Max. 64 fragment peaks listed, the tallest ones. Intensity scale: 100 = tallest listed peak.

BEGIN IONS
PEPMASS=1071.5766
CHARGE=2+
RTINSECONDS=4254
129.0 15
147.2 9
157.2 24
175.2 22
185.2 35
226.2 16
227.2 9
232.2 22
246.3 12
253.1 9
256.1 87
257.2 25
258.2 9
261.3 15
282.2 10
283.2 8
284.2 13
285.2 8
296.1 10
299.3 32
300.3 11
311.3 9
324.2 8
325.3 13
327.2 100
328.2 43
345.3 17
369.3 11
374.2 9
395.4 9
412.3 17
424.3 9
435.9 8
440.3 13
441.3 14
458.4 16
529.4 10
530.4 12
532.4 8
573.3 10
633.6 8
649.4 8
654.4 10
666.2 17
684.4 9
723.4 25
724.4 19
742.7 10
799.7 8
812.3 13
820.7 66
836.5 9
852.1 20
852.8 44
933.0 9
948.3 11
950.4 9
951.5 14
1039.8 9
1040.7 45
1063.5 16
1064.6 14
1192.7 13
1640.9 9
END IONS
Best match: AIAALPEM[Oxidation]HELNIGHAIIGR - 0.99
Chemical formula: C94H156N28O27S | Monoisotopic mass: 2141.1415 Da | Error: -1.4 ppm | Explained intensity: 46% | Backbone bonds with an ion: 12 of 19 | Stretches of unproven order: A1-I2, P6-E10, L11-N12, G14-H15
Assignments:
ion	m/z
y1	175.2
y2	232.2
y3	345.3
y4	458.4
y5	529.4
y7	723.4
y8	836.5
y10	1063.5
y10++	532.4
y15++	852.1
b2	185.2
b3	256.1
b4	327.2
b5	440.3
y4-NH3	441.3
a4	299.3
a5	412.3
a2 or y1-H2O	157.2
y6-NH3 or b7-NH3	649.4
y6 or b7	666.2
b9 or y9	950.4
y11 or b11	1192.7

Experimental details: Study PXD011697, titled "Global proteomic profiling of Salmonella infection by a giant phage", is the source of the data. Sample species: Salmonella phage SPN3US. Recorded for this sample: material: cells; medium: M9CA medium with glucose. Peptides were generated by digestion with trypsin. Acquired on Orbitrap Fusion Lumos. Low-resolution MS/MS; allow 0.5 m/z on fragment masses.